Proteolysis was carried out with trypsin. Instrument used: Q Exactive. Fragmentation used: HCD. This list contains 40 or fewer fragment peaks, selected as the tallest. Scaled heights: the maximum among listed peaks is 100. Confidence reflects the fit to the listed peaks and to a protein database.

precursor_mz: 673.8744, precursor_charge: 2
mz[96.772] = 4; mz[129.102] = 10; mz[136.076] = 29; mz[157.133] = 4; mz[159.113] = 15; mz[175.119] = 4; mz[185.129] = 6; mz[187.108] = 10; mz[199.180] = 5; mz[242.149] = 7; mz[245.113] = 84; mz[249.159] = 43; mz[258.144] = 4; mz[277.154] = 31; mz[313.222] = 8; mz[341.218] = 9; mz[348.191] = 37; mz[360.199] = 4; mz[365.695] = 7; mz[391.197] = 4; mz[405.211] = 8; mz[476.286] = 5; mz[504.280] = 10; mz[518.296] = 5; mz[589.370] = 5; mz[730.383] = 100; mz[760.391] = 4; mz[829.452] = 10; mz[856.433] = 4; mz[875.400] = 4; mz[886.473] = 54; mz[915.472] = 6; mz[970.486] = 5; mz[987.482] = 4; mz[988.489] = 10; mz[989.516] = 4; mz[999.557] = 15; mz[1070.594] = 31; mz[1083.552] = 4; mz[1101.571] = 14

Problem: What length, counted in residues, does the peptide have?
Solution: 13 amino acid residues.

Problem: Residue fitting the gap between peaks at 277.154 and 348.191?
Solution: The gap amounts to 71.037; the matching residue is alanine (A) at residue mass 71.037.

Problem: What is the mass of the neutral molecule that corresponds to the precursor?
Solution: First m/z − 1.00728, then × 2: 1345.734 Da.

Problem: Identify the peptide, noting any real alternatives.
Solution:
  YIALGVPTQSAAR: very strong, 99%

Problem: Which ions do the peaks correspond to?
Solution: 136.076 immonium Y | 157.133 internal IA-CO | 175.119 y1 | 185.129 internal IA | 242.149 internal ALG | 249.159 a2 | 277.154 b2 | 341.218 internal ALGV | 348.191 b3 | 365.695 y7^2 | 518.296 b5 | 730.383 y7 | 829.452 y8 | 886.473 y9 | 999.557 y10 | 1070.594 y11